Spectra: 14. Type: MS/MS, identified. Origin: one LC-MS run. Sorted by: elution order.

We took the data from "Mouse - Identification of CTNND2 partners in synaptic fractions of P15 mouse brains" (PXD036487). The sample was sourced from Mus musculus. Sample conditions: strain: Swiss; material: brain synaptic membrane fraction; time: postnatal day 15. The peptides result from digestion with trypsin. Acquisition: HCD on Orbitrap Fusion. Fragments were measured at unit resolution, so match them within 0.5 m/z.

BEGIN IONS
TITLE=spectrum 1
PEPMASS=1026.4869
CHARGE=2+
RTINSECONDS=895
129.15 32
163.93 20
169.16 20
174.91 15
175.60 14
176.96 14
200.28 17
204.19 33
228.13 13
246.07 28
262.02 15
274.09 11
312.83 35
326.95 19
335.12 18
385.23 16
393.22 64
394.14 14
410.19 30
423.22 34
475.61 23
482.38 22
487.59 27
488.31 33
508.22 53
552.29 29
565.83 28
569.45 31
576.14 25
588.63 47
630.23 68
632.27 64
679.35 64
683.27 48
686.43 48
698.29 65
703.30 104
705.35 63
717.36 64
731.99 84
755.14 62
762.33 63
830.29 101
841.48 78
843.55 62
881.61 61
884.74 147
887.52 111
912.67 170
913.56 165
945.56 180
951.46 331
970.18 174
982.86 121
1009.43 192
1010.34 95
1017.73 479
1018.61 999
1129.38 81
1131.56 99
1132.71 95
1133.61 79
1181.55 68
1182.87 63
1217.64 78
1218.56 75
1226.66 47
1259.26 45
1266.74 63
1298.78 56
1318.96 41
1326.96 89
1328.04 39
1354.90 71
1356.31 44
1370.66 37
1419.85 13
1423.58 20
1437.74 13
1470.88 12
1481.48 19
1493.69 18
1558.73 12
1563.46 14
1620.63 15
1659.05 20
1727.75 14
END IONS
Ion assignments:
246.07,y2 +AR
830.29,y7
887.52,y8 +G
508.22,y9 2+ +K
1129.38,y10 +N
912.67,y16 2+
1009.43,a9
1017.73,p-H2O 2+
Sequence: QVVSEQDHNKGHSTQMAR
Posterior probability: 99%
Alternative assignments: n/a

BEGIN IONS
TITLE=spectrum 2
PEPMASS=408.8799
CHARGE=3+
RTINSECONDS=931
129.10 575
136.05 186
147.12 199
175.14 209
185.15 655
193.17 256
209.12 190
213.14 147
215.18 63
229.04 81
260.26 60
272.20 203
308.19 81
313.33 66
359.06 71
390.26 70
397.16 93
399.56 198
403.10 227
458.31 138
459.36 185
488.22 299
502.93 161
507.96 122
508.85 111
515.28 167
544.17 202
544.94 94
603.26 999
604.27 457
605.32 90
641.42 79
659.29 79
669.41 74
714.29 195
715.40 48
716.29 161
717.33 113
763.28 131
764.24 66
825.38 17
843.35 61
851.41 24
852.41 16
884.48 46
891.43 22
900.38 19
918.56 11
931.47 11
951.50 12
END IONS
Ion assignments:
175.14,y1 +R
272.20,y2 +P
515.28,y4 +RS
459.36,y8 2+
544.17,y10 2+ +AV
209.12,b2 +HA
308.19,b3 +V
403.10,p-H2O 3+
Sequence: HAVPCTTRSPR
Posterior probability: 99%
Alternative assignments: n/a

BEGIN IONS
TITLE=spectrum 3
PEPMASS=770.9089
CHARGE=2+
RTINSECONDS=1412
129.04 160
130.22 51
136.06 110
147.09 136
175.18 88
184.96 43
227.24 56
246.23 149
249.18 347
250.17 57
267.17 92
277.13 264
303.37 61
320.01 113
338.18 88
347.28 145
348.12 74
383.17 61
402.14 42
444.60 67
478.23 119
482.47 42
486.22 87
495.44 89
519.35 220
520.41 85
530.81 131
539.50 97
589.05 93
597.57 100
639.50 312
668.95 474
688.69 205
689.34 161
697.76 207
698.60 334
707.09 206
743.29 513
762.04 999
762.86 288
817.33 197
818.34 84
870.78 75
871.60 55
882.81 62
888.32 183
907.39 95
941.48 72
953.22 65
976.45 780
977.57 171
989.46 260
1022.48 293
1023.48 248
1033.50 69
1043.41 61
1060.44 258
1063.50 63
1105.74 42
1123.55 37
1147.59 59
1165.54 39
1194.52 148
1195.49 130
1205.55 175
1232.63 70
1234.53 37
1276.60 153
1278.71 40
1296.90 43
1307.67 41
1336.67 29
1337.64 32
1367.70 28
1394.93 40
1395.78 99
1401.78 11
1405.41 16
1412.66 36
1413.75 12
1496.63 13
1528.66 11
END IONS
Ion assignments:
147.09,y1 +K
246.23,y2 +V
347.28,y3 +T
519.35,y5 +TA
1063.50,y10
478.23,b4
907.39,b8
1022.48,b9 +D
1123.55,b10 +T
1194.52,b11 +A
1394.93,b13 +TV
129.04,y1-H2O
1105.74,b10-H2O
1278.71,b12-NH3
639.50,b12-H2O 2+
697.76,y13 2+ or b13 2+
762.04,p-H2O 2+
520.41,y5 isotope
1195.49,b11 isotope
Sequence: FSSRGPFKDTATVK
Posterior probability: 99%
Alternative assignments: n/a

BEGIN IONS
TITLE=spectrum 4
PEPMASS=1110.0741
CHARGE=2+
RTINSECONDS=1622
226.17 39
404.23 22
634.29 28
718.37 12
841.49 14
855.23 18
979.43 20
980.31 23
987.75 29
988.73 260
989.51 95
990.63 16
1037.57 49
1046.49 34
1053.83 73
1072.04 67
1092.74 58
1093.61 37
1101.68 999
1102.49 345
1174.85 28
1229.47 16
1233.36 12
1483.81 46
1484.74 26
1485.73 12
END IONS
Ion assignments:
404.23,y3 +TRK
634.29,y5 +TE
1483.81,y13
988.73,y18 2+
1046.49,y9-NH3
979.43,y18-H2O 2+
226.17,b2-H2O
718.37,b7-H2O
1484.74,y13 isotope
Sequence: QDGPLPKPHSVSLNDTETRK
Posterior probability: 90%
Alternative assignments: n/a

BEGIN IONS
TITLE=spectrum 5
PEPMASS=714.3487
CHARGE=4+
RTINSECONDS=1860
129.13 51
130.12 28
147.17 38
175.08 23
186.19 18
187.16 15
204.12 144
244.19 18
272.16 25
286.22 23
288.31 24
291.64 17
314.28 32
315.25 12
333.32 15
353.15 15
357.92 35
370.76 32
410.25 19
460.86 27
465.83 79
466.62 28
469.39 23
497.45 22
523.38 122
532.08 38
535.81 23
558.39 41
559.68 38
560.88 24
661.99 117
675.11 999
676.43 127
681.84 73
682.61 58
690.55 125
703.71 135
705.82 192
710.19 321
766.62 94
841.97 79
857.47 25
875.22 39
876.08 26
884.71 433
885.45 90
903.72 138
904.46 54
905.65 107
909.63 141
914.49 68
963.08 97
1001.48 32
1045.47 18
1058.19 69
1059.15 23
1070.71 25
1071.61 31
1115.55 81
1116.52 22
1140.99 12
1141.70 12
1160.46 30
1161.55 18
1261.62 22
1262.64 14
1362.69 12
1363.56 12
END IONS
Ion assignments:
147.17,y1 +K
204.12,y2 +G
558.39,y5 +PQE
357.92,y6 2+ +R
465.83,y8 2+ +SE
1045.47,y9 +D
523.38,y9 2+
1160.46,y10 +D
1058.19,y19 2+
705.82,y19 3+
370.76,b7 2+
661.99,b12 2+
690.55,b13 2+ +G
905.65,b17 2+
963.08,b18 2+ +D
884.71,b24 3+
903.72,b25 3+ +G
766.62,b21 3+ or y14 2+
710.19,p-H2O 4+
1161.55,y10 isotope
Sequence: RAPTRGTPPWSDGLTTDDSERPQEGK
Posterior probability: 99%
Alternative assignments: n/a

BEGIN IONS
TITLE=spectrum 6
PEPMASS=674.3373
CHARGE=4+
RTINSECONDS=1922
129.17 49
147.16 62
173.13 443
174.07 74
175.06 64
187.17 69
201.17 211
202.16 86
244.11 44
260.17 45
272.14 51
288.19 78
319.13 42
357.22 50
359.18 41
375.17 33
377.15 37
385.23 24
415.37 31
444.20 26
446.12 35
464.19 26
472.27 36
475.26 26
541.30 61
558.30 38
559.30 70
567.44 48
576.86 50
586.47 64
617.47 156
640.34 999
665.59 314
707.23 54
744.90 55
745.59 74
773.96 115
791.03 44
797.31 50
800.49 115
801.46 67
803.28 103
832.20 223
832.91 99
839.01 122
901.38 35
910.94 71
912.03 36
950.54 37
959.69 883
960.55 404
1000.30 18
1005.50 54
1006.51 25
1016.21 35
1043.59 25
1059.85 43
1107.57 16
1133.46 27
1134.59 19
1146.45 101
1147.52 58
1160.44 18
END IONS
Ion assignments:
586.47,y10 2+
839.01,y15 2+
910.94,y17 2+ +GS
959.69,y18 2+ +P
640.34,y18 3+
1016.21,y19 2+ +L
1059.85,y20 2+ +S
803.28,y23 3+ +SSD
832.20,y24 3+ +S
201.17,b2 +SL
288.19,b3 +S
375.17,b4 +S
357.22,b4-H2O
444.20,b5-H2O
559.30,b6-H2O
173.13,a2
260.17,a3
Sequence: SLSSSDSLPGSPTHGLPARSPTHSYR
Posterior probability: 90%
Alternative assignments: n/a

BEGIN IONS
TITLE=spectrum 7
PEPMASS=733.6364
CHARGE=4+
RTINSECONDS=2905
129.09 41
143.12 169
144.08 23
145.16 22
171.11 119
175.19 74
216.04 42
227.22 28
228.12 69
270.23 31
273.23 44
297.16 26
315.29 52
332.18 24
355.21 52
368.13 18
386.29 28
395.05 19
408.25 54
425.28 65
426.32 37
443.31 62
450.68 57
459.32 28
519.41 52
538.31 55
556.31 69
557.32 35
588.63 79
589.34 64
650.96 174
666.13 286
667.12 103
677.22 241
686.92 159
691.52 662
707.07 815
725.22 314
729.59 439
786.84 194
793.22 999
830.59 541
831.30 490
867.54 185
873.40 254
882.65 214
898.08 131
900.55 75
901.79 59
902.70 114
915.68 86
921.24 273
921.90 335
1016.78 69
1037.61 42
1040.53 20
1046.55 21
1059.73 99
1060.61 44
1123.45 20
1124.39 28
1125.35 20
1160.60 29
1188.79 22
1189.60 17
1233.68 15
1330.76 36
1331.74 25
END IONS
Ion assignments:
175.19,y1 +R
459.32,y3 +FH
900.55,y7
1037.61,y8 +H
519.41,y8 2+
1233.68,y10 +PV
1330.76,y11 +P
666.13,y11 2+
882.65,y15 2+
1059.73,y18 2+ +PEK
707.07,y18 3+
1124.39,y19 2+ +E
1188.79,y20 2+ +E
830.59,y21 3+ +L
921.24,y24 3+ +GSQ
171.11,b2 +GL
228.12,b3 +G
315.29,b4 +S
443.31,b5 +Q
556.31,b6 +L
1040.53,b10
1016.78,b19 2+
297.16,b4-H2O
425.28,b5-H2O
538.31,b6-H2O
143.12,a2
793.22,y20 3+ or b15-NH3 2+
873.40,y22 3+ or y15-H2O 2+
1331.74,y11 isotope
Sequence: GLGSQLEEPEKPHAQPPVHLQSLFHR
Posterior probability: 99%
Alternative assignments: n/a

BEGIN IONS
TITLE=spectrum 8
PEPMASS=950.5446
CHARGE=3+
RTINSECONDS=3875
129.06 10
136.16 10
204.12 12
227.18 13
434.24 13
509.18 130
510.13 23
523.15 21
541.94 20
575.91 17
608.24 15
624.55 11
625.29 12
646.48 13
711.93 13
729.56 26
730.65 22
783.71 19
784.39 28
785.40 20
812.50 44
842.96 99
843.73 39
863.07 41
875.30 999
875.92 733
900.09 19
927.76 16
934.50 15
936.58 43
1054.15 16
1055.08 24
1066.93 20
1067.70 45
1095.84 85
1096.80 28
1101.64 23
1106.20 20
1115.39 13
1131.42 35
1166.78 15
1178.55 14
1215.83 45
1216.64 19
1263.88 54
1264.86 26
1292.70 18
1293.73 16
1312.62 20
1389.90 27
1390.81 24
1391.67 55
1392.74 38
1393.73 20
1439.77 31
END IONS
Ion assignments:
1095.84,y24 2+
1131.42,y25 2+ +A
1263.88,y28 2+ +PPA
842.96,y28 3+
1312.62,y29 2+ +P
875.30,y29 3+
1292.70,b15
1391.67,b16 +V
784.39,b18-H2O 2+
1293.73,b15 isotope
1392.74,b16 isotope
Sequence: LLPPPAAGPPAAPAAVPPAAVPARPTAPASR
Posterior probability: 90%
Alternative assignments: n/a

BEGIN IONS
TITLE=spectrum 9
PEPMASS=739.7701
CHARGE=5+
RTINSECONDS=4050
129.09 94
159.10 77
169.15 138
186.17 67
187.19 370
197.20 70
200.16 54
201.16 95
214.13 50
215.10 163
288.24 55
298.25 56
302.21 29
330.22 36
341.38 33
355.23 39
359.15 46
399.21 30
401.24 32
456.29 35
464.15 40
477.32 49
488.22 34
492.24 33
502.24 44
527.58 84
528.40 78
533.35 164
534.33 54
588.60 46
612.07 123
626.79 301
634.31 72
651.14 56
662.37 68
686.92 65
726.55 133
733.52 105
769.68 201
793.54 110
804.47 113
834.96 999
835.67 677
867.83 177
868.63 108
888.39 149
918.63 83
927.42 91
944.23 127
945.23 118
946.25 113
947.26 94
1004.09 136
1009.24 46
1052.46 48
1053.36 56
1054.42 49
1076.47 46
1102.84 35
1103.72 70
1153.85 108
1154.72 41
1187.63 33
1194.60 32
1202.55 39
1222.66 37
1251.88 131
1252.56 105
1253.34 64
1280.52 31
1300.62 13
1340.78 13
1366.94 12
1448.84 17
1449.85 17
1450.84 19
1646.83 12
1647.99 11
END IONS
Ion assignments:
533.35,y5
634.31,y6 +T
733.52,y7 +V
804.47,y8 +A
1222.66,y12
612.07,y12 2+
1450.84,y14 +PM
1646.83,y16 +PV
888.39,y17 2+ +K
1052.46,y20 2+ +EEA
1153.85,y22 2+ +TT
769.68,y22 3+
1251.88,y24 2+ +PV
834.96,y24 3+
867.83,y25 3+ +V
215.10,b2 +DV
302.21,b3 +S
502.24,b5 +AE
129.09,y1-H2O
197.20,b2-H2O
355.23,b4-H2O
1076.47,b11-H2O
187.19,a2
534.33,y5 isotope
1647.99,y16 isotope
Sequence: DVSAEAESSSMVPVTTEEAKPVPMPAHIAVTPSTTK
Posterior probability: 99%
Alternative assignments: n/a

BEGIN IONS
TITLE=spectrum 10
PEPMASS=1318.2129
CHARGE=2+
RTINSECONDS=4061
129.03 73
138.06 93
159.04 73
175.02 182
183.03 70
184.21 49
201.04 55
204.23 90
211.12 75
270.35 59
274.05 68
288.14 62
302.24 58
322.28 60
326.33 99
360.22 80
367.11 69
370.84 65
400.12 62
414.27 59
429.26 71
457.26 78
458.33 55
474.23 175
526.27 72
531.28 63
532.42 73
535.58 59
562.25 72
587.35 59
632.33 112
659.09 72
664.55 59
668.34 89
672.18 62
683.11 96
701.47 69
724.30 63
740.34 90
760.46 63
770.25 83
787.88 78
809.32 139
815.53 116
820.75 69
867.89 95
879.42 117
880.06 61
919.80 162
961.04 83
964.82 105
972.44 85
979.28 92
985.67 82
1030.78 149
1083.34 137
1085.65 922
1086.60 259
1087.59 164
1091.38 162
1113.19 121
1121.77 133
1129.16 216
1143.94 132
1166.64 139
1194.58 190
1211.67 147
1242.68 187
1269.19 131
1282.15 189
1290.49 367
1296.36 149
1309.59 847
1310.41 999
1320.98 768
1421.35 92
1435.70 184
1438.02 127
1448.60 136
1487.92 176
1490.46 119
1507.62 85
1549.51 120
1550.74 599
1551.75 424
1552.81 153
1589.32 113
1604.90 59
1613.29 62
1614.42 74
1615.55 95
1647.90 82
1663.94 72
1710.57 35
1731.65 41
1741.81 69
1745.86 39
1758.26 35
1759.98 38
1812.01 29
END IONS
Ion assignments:
175.02,y1 +R
360.22,y4 +GAG
474.23,y5 +N
587.35,y6 +I
972.44,y10
1085.65,y11 +I
326.33,b3 +LLV
1121.77,b10
1435.70,b13 +GQE
1550.74,b14 +D
1663.94,b15 +I
457.26,y5-NH3
1086.60,y11 isotope
1551.75,b14 isotope
Sequence: LLVQPIREATGQEDISGQLINGAGR
Posterior probability: 99%
Alternative assignments: n/a

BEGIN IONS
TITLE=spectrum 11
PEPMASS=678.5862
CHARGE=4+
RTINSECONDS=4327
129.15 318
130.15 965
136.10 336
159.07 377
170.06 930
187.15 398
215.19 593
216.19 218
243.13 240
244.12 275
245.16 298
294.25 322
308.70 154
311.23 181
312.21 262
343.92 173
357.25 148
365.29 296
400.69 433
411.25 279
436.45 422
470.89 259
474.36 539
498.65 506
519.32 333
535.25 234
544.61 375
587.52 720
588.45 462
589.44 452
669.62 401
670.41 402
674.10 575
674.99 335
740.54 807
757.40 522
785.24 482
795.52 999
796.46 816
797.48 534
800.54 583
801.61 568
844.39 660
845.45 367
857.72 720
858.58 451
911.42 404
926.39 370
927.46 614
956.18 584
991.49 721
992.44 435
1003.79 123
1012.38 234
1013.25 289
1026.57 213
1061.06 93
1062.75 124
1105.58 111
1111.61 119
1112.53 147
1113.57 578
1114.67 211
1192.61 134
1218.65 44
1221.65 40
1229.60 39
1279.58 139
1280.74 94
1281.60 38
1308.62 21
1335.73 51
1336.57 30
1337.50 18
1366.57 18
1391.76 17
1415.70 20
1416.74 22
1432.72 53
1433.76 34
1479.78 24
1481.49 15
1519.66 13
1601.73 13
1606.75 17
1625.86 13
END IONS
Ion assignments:
670.41,y6
757.40,y7 +S
844.39,y8 +S
991.49,y9 +F
1335.73,y13
1432.72,y14 +P
1519.66,y15 +S
1606.75,y16 +S
294.25,b2 +RH
519.32,b4 +PQ
308.70,b5 2+ +P
365.29,b6 2+ +L
800.54,b7 +A
400.69,b7 2+
1105.58,b10 +ASF
1192.61,b11 +S
1279.58,b12 +S
470.89,b9-H2O 2+
1416.74,b14-NH3
129.15,a1 or y1-H2O
436.45,b8 2+ or y4
674.10,p-H2O 4+
845.45,y8 isotope
992.44,y9 isotope
1280.74,b12 isotope
1336.57,y13 isotope
Sequence: RHPQPLAASFSSPGSSLFSSFSSAMK
Posterior probability: 99%
Alternative assignments: n/a

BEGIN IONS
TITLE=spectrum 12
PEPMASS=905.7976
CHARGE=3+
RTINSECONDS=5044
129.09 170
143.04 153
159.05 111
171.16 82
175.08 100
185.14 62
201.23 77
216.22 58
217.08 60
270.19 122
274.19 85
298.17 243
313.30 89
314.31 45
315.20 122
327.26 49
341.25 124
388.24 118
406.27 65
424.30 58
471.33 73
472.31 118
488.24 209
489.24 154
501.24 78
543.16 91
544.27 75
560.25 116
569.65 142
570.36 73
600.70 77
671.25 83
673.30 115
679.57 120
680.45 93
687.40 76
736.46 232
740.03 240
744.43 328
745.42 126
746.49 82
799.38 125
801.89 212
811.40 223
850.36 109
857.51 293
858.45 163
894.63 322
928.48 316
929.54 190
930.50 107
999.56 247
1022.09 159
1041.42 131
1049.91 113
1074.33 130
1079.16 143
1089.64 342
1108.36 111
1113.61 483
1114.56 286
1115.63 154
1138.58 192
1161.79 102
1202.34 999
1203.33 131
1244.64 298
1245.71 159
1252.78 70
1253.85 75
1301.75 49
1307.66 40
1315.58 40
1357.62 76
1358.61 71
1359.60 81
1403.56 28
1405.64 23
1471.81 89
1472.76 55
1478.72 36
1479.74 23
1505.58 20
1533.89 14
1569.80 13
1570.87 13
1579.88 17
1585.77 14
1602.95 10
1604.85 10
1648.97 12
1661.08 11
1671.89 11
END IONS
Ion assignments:
274.19,y2 +VR
388.24,y3 +N
501.24,y4 +L
744.43,y6 +NE
857.51,y7 +I
928.48,y8 +A
999.56,y9 +A
1113.61,y10 +N
1357.62,y12 +LM
679.57,y12 2+
1570.87,y14 +VN
1022.09,y18 2+
560.25,b6
673.30,b7 +I
801.89,b15 2+
894.63,b17 2+ +NA
1108.36,b21 2+
185.14,b2-H2O
471.33,b5-H2O
543.16,b6-NH3
175.08,y1 or a2
736.46,y13 2+ or b14 2+
1244.64,y11 or b12
1471.81,y13 or b14
745.42,y6 isotope
858.45,y7 isotope
929.54,y8 isotope
1114.56,y10 isotope
Sequence: SDTNAAISKEQVNLMNAAINELNVR
Posterior probability: 99%
Alternative assignments: n/a

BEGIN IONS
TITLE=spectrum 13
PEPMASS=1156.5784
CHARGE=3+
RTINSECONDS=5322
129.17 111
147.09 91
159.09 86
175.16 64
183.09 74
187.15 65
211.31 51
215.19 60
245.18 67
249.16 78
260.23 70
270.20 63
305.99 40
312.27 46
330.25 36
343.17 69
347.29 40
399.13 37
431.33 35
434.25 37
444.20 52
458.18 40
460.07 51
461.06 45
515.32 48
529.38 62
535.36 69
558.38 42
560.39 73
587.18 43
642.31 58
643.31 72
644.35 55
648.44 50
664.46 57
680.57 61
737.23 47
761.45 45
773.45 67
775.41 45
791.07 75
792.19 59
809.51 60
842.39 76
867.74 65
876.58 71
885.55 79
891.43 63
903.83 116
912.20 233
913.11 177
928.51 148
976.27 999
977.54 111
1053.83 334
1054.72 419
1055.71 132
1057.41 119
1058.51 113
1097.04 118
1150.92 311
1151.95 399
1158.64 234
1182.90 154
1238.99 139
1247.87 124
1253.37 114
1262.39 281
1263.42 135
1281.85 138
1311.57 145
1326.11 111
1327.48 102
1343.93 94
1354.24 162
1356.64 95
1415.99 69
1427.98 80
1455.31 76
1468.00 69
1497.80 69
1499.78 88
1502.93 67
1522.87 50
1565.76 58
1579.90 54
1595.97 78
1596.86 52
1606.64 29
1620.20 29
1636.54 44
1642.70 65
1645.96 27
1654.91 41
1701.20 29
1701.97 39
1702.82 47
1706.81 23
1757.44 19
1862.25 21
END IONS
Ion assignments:
147.09,y1 +K
260.23,y2 +I
347.29,y3 +S
434.25,y4 +S
535.36,y5 +T
648.44,y6 +I
761.45,y7 +I
1565.76,y13
912.20,y15 2+ +WA
1158.64,y19 2+
976.27,y24 3+
1057.41,y26 3+ +ED
1151.95,b19 2+
1354.24,b22 2+ +YIE
129.17,y1-H2O
330.25,y3-NH3
1356.64,y22-H2O 2+ or y22-NH3 2+
1150.92,p-H2O 3+
159.09,Imm-W
Sequence: [Acetyl]-AGQEDPVQREIHQDWANREYIEIITSSIK
Posterior probability: 90%
Alternative assignments: n/a

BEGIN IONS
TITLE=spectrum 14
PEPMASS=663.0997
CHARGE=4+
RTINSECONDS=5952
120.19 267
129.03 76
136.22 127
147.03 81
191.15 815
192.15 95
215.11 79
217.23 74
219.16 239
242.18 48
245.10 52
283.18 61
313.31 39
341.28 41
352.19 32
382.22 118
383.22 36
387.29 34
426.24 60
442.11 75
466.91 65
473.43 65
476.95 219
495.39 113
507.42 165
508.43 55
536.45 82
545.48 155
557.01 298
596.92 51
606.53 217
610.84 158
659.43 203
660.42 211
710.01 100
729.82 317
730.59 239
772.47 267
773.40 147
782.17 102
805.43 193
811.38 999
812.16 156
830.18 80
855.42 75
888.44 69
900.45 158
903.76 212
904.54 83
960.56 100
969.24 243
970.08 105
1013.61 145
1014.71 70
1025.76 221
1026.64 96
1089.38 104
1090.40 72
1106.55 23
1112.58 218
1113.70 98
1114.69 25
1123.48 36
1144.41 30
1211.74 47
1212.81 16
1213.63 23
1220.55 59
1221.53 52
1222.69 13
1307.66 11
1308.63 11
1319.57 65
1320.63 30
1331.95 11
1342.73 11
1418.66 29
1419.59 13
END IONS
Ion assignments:
147.03,y1 +K
473.43,y4 +GLR
659.43,y6 +GE
772.47,y7 +L
900.45,y8 +Q
1013.61,y9 +L
507.42,y9 2+
1112.58,y10 +V
557.01,y10 2+
1211.74,y11 +V
606.53,y11 2+
1342.73,y12 +M
830.18,y15 2+ +DSN
903.76,y16 2+ +F
969.24,y17 2+ +M
1025.76,y18 2+ +L
729.82,y19 3+ +H
811.38,y21 3+ +PF
219.16,b2 +AF
1106.55,b9
1307.66,b11 +SN
1089.38,b19 2+
129.03,y1-H2O
191.15,a2
120.19,Imm-F
773.40,y7 isotope
1014.71,y9 isotope
1113.70,y10 isotope
1212.81,y11 isotope
1308.63,b11 isotope
Sequence: AFPFHLMFDSNMVVLQLGEGLRK
Posterior probability: 99%
Alternative assignments: n/a